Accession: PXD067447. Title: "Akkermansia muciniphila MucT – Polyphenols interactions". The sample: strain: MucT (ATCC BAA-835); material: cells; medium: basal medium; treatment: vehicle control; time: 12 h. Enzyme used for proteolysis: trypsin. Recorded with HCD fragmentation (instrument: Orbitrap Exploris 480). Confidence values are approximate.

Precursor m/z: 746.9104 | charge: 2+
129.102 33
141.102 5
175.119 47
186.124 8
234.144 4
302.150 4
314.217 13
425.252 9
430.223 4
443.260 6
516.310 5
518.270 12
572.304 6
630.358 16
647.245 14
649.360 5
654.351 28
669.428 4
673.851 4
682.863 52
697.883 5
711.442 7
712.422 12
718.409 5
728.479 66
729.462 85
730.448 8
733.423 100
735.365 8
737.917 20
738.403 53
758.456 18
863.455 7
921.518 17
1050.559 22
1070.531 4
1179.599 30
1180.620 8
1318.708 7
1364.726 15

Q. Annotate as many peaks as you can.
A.
precursor-NH3(2+)	738.403
y11(2+)	682.863
y1	175.119
y9	1179.599
y10(2+)	654.351
y8	1050.559
y6	758.456
y7	921.518
y5	630.358
y11	1364.726
b3	314.217
b4-H2O	425.252
b2	186.124
b6	735.365
b7	863.455
b11	1318.708
b5	572.304
b4	443.260
y4	516.310
y11-H2O(2+)	673.851

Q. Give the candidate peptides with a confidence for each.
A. {"KGKEEYKNEVLR": "very strong"}

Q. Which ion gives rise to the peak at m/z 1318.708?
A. The signal at m/z 1318.708 is annotated b11: the first 11 residues (KGKEEYKNEVL), charge 1+.

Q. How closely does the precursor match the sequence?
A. We calculate m/z 746.9095, so the error is +1.1 ppm.

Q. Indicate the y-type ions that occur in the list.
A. y1, y4, y5, y6, y7, y8, y9, y10 and y11.